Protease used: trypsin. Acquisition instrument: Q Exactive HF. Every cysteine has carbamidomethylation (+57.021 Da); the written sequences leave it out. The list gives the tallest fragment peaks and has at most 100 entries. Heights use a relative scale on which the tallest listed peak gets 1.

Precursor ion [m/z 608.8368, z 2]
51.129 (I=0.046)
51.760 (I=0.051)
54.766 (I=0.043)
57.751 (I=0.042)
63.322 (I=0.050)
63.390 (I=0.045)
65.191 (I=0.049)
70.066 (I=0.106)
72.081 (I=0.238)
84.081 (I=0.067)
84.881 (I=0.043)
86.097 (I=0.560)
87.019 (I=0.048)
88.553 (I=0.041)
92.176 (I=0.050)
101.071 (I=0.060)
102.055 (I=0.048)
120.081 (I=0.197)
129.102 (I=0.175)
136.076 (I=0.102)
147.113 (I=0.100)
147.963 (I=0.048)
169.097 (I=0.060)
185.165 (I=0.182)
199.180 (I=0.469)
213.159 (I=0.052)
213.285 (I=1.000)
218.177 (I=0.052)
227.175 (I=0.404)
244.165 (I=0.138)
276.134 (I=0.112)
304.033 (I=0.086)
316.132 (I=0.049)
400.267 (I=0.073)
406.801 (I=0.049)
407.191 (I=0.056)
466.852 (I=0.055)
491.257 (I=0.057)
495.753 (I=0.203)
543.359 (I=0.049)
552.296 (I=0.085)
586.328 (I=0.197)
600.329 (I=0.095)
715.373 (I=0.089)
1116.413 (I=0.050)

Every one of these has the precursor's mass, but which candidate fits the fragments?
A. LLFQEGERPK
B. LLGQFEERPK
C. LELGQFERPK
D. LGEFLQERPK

A. Matched b and y ions: 8 for A, 6 for B, 4 for C and 4 for D.

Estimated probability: 0.99
Peak labels: 147.113: y1 +K | 244.165: y2 +P | 400.267: y3 +R | 586.328: y5 +GE | 715.373: y6 +E | 495.753: y8++ +FQ | 552.296: y9++ +L | 227.175: b2 +LL | 129.102: y1-H2O | 199.180: a2 | 600.329: precursor-NH3++ | 276.134: int(FQ) | 70.066: Imm-P | 84.081: Imm-K-NH3 | 86.097: Imm-L/I | 101.071: Imm-Q | 102.055: Imm-E | 120.081: Imm-F